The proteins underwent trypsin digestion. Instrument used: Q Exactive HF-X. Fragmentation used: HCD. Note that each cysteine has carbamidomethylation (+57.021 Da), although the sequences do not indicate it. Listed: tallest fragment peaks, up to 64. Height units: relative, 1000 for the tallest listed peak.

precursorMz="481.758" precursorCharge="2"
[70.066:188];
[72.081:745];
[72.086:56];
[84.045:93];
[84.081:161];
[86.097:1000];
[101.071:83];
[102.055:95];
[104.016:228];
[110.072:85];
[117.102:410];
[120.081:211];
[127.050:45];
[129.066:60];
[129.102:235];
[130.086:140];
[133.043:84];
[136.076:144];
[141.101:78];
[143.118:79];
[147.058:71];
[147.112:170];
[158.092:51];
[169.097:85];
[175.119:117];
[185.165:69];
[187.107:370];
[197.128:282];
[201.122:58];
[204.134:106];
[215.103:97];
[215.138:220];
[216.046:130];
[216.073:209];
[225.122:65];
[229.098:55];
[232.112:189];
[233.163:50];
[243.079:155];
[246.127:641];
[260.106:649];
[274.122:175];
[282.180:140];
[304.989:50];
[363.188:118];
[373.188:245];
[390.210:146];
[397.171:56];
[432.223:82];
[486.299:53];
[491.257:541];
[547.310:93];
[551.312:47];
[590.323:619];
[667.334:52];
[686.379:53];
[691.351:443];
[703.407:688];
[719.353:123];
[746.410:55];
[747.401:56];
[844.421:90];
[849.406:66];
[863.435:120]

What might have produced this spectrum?
VCLVTGASR
Est. probability: 0.99
Other possibilities: none

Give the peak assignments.
72.08 imm. V; 86.10 imm. L/I; 101.07 internal GA-28; 129.07 internal GA; 133.04 imm. C(cam); 158.09 y1-17; 175.12 y1; 201.12 internal VT; 232.11 a2; 246.13 internal CL-28; 260.11 b2; 274.12 internal CL; 373.19 b3; 390.21 y4; 432.22 y8^2; 491.26 y5; 590.32 y6; 686.38 y7-17; 703.41 y7; 863.44 y8

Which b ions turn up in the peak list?
b2 and b3.